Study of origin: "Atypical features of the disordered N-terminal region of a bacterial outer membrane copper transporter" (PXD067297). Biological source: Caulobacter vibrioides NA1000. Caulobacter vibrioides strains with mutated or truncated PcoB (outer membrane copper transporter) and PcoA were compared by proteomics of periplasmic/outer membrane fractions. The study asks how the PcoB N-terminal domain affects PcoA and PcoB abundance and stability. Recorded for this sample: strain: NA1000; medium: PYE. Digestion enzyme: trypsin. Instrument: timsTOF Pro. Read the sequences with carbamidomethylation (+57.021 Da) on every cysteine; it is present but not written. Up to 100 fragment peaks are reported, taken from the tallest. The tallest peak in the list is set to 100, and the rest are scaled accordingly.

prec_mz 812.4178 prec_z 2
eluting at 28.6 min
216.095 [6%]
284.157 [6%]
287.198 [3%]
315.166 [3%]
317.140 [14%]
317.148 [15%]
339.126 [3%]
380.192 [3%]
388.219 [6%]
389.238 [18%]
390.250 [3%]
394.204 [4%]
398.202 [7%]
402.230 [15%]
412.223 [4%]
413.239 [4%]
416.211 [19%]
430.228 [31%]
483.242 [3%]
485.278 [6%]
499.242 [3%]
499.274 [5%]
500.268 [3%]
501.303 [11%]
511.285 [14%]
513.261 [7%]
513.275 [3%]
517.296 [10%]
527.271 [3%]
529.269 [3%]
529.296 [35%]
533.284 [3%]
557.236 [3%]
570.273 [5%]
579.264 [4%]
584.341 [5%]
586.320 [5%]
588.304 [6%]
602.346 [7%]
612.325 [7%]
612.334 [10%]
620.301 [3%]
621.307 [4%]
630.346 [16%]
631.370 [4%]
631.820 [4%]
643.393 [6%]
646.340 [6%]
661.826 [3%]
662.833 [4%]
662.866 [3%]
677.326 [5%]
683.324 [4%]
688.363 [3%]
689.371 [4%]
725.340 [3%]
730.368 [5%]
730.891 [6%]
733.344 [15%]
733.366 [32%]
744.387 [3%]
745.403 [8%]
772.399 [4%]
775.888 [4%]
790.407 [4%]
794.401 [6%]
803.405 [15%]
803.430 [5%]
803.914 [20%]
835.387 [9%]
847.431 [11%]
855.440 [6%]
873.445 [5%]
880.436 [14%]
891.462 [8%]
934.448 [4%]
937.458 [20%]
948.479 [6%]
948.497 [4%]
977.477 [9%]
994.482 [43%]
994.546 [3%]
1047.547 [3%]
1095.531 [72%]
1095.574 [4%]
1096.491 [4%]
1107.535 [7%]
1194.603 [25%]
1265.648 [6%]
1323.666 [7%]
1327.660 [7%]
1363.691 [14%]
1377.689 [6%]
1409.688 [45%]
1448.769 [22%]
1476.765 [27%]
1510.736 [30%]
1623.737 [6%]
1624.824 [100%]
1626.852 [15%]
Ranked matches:
* ITSGAVTGGFSEQKLE [very strong, 99%]
Elemental formula: C70H114N18O26; Mass error: +3.6 ppm; Intensity explained: 57%; From protein: DUF4136 domain-containing protein (CCNA_00124, A0A0H3C597); Species: Caulobacter vibrioides; Neutral mass: 1622.821 Da; Termini: one end was not made by the enzyme
What each peak is:
y10	1095.531
y14	1409.688
y9	994.482
b6	529.296
y6	733.366
b5	430.228
y15	1510.736
b15	1476.765
y11	1194.603
a15	1448.769
parent-H2O^2+ isotope	803.914
y8	937.458
y3	389.238
b7	630.346
a5	402.230
parent-H2O^2+	803.405
b6-H2O	511.285
y7	880.436
b14	1363.691
a6	501.303
y4	517.296
b7-H2O	612.334
b10	891.462
a7	602.346
b12	1107.535
b3-H2O	284.157
y5	646.340
internal SGA	216.095
y12	1265.648
b15-NH3^2+	730.368
b10-H2O	873.445
b5-H2O	412.223
internal SGAV	315.166
y13^2+	661.826
b9	744.387
y4-NH3	500.268